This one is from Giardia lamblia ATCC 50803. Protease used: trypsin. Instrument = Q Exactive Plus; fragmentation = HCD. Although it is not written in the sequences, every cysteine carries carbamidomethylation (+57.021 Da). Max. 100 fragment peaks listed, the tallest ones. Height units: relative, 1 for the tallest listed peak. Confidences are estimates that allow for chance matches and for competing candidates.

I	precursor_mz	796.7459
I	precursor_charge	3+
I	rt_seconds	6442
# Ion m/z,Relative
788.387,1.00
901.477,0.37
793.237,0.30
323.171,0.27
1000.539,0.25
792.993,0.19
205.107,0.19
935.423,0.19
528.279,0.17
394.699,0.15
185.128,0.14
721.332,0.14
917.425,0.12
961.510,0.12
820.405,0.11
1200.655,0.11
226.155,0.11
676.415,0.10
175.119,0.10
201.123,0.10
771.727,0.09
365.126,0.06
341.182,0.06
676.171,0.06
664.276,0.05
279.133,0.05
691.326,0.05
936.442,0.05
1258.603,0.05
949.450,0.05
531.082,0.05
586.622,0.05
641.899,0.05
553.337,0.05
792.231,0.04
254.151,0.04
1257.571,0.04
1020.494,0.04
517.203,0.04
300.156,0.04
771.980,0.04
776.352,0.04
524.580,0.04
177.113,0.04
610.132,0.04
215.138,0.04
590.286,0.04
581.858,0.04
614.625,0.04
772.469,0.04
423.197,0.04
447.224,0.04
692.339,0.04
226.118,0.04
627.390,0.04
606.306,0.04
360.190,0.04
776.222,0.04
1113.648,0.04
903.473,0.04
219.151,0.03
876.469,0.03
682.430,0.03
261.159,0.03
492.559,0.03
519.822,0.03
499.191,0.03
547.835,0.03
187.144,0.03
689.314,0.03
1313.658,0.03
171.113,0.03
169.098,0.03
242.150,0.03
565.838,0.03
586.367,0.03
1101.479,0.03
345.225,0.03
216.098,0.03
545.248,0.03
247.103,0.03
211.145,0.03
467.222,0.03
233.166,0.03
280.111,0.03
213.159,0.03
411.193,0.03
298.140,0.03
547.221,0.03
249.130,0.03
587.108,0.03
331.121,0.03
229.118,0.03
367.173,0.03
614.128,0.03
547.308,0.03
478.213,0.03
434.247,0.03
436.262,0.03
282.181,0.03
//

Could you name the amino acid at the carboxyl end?
R, that is, arginine.

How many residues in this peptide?
A total of 23 residues.

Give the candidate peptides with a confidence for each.
CFGLADISAPGVSLVLPTETANR (prob. 0.99)

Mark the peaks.
175.119 is y1; 226.118 is internal APG; 242.150 is internal GLA; 254.151 is internal PGV; 280.111 is a2; 300.156 is internal LAD; 341.182 is internal PGVS; 365.126 is b3; 394.699 is y7^2; 478.213 is b4; 553.337 is internal PGVSLV; 590.286 is y5; 664.276 is b6; 691.326 is y6; 788.387 is y7; 901.477 is y8; 917.425 is b9-H2O; 935.423 is b9; 1000.539 is y9; 1200.655 is y11; 1257.571 is b13-H2O

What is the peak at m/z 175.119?
The peak at m/z 175.119 is y1: the last residue (R), charge 1+.

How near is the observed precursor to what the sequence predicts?
Calc. m/z 796.7458, error +0.2 ppm.

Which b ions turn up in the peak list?
b3, b4, b6 and b9.

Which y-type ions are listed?
y1, y5, y6, y7, y8, y9 and y11.